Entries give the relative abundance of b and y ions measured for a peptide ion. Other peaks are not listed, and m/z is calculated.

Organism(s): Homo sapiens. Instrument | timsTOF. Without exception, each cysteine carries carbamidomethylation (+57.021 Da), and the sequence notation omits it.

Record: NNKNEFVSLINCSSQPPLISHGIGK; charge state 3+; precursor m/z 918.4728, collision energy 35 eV
1) 598.3307 = 0.389 "y6"
2) 711.4148 = 0.583 "y7"
3) 846.4105 = 0.204 "b7"
4) 854.4460 = 0.593 "y16^2"
5) 868.4070 = 0.963 "b15^2"
6) 910.9880 = 1.000 "y17^2"
7) 921.5516 = 0.315 "y9"
8) 954.5040 = 0.611 "y18^2"
9) 1018.6044 = 0.843 "y10"
10) 1022.0018 = 0.463 "b18^2"
11) 1046.5265 = 0.167 "b9"
12) 1146.6630 = 0.500 "y11"

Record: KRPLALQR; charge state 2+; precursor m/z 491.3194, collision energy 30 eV
1) 285.2033 = 0.270 "b2"
2) 416.2616 = 0.119 "y3"
3) 487.2987 = 0.106 "y4"
4) 495.3402 = 0.108 "b4"
5) 566.3773 = 0.244 "b5"
6) 600.3828 = 0.134 "y5"
7) 679.4614 = 0.231 "b6"
8) 697.4355 = 1.000 "y6"
9) 807.5200 = 0.257 "b7"

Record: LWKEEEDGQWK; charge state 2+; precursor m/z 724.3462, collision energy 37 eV
1) 333.1921 = 0.898 "y2"
2) 461.2507 = 0.594 "y3"
3) 518.2722 = 1.000 "y4"
4) 557.3082 = 0.406 "b4"
5) 633.2991 = 0.398 "y5"
6) 762.3417 = 0.281 "y6"
7) 815.3934 = 0.359 "b6"
8) 891.3843 = 0.328 "y7"
9) 930.4203 = 0.406 "b7"
10) 1020.4269 = 0.672 "y8"
11) 1115.5004 = 0.414 "b9"
12) 1148.5219 = 0.500 "y9"
13) 1301.5797 = 0.375 "b10"

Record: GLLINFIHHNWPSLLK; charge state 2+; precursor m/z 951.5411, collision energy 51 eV
1) 284.1969 = 0.639 "b3"
2) 397.2809 = 0.623 "b4"
3) 460.3130 = 0.549 "y4"
4) 557.3657 = 1.000 "y5"
5) 658.3923 = 0.197 "b6"
6) 743.4450 = 0.320 "y6"
7) 771.4763 = 0.229 "b7"
8) 857.4880 = 0.443 "y7"
9) 908.5353 = 0.836 "b8"
10) 994.5469 = 0.549 "y8"
11) 1131.6058 = 0.451 "y9"
12) 1159.6371 = 0.779 "b10"
13) 1345.7164 = 0.639 "b11"

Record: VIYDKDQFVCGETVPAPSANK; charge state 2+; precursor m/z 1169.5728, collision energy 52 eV
1) 516.2776 = 0.765 "y5"
2) 619.3450 = 0.788 "b5"
3) 684.3675 = 1.000 "y7"
4) 734.3719 = 0.788 "b6"
5) 862.4305 = 0.424 "b7"
6) 884.4836 = 0.624 "y9"
7) 1009.4989 = 0.118 "b8"
8) 1070.5476 = 0.294 "y11"
9) 1108.5674 = 0.588 "b9"
10) 1476.7151 = 0.365 "y14"
11) 1654.7782 = 0.329 "b14"

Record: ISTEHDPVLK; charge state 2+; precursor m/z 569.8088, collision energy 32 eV
1) 456.3181 = 0.419 "y4"
2) 571.3450 = 0.226 "y5"
3) 683.2995 = 1.000 "b6"
4) 708.4039 = 0.613 "y6"
5) 780.3522 = 0.699 "b7"
6) 879.4207 = 0.871 "b8"
7) 938.4942 = 0.527 "y8"
8) 992.5048 = 0.656 "b9"
9) 1025.5262 = 0.333 "y9"

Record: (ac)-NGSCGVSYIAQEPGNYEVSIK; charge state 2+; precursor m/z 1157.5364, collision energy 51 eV
1) 518.1664 = 1.000 "b5"
2) 575.3399 = 0.289 "y5"
3) 704.2668 = 0.735 "b7"
4) 852.4462 = 0.349 "y7"
5) 980.4142 = 0.458 "b9"
6) 1006.5204 = 0.578 "y9"
7) 1051.4513 = 0.699 "b10"
8) 1135.5630 = 0.819 "y10"
9) 1263.6216 = 0.470 "y11"
10) 1308.5525 = 0.795 "b12"
11) 1334.6587 = 0.337 "y12"

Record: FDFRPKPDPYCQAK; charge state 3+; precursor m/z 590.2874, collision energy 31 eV
1) 263.1026 = 0.451 "b2"
2) 346.2085 = 0.598 "y3"
3) 396.2136 = 0.959 "b6^2"
4) 444.7400 = 0.754 "b7^2"
5) 502.2534 = 0.418 "b8^2"
6) 506.2391 = 1.000 "y4"
7) 566.2722 = 0.492 "b4"
8) 753.8798 = 0.508 "y12^2"
9) 766.3552 = 0.484 "y6"
10) 776.3561 = 0.074 "b12^2"
11) 791.4199 = 0.672 "b6"
12) 811.8746 = 0.721 "b13^2"
13) 881.3822 = 0.426 "y7"
14) 1003.4996 = 0.279 "b8"

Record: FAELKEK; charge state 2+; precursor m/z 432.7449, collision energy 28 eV
1) 404.2504 = 0.748 "y3"
2) 517.3344 = 0.881 "y4"
3) 589.3344 = 0.490 "b5"
4) 646.3770 = 1.000 "y5"
5) 717.4141 = 0.461 "y6"
6) 718.3770 = 0.461 "b6"